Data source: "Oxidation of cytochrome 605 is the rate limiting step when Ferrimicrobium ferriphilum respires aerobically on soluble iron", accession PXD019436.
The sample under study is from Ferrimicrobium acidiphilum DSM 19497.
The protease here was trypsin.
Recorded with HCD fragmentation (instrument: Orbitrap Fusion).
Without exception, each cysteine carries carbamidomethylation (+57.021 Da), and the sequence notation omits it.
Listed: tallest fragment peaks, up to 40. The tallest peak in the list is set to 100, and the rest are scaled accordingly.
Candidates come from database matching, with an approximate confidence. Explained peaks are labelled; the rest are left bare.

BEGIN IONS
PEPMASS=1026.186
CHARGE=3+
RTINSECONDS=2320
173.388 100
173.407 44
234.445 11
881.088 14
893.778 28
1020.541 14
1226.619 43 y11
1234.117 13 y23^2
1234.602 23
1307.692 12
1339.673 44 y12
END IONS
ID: LQGTPIFSM(ox)MTVATAATLPSSHISQSDLR
Assignment confidence: unlikely
Could also be: LQGTPIFSMM(ox)TVATAATLPSSHISQSDLR (unlikely)
The fragments leave the site open.
Observed mass: 3075.536 Da